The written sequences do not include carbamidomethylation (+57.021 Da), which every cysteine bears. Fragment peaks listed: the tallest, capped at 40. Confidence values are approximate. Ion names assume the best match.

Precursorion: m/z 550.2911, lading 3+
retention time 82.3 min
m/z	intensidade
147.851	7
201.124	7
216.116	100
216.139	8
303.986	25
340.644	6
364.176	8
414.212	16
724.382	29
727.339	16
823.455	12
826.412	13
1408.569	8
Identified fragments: 724.382 is y_6 | 727.339 is b_6 | 414.212 is b_3 | 826.412 is b_7 | 823.455 is y_7 | 364.176 is b_6²⁺
Proposed peptide: IHYPTDVVDLTTFK
Probability: 90%
Modifications: none
Formula: C77H117N17O23
Calculated monoisotopic mass: 1647.8508 Da
Mass error: +0.4 ppm
Backbone bonds with an ion: 4 of 13

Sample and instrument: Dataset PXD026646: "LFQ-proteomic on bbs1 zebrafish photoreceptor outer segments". Organism: Danio rerio. The sample: material: photoreceptor outer segments (retina); genotype: bbs1 knockout; time: adult, 5 months; extract: sucrose gradient enriched outer segments. Protease for the digest: trypsin. Fragmentation by HCD; spectra measured on Q Exactive HF.